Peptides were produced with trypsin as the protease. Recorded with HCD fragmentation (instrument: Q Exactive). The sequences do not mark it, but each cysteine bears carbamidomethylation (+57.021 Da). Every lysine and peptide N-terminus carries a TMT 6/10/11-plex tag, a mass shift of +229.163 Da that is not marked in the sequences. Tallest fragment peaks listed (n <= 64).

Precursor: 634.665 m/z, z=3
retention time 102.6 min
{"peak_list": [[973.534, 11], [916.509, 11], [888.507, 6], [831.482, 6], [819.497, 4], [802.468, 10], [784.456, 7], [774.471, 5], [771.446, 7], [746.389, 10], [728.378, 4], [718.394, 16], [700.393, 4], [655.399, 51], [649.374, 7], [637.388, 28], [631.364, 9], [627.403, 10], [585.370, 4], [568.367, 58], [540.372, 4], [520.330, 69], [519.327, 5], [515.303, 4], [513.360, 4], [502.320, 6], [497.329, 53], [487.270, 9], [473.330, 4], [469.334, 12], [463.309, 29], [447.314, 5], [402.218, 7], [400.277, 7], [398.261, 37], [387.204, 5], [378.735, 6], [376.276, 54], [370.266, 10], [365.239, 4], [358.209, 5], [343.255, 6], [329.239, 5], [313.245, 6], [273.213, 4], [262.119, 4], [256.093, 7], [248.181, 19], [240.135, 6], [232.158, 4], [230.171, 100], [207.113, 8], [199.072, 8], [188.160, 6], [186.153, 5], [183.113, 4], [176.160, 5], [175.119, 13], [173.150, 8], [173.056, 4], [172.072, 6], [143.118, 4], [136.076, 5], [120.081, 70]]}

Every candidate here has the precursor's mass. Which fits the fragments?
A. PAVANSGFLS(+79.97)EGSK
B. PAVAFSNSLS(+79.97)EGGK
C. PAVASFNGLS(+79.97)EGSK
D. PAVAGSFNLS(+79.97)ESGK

It's C: PAVASFNGLS(+79.97)EGSK.

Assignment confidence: firm, 99%
Ions assigned:
376.276  y1
463.309  y2
232.158  y2(2+)
520.330  y3
649.374  y4
398.261  b2
497.329  b3
568.367  b4
655.399  b5
802.468  b6
916.509  b7
973.534  b8
502.320  y3-18
631.364  y4-18
718.394  y5-98
831.482  y6-98
888.507  y7-98
637.388  b5-18
784.456  b6-18
370.266  a2
469.334  a3
540.372  a4
627.403  a5
774.471  a6
172.072  int NG
262.119  int FN
120.081  imm(F)
230.171  cleaved tag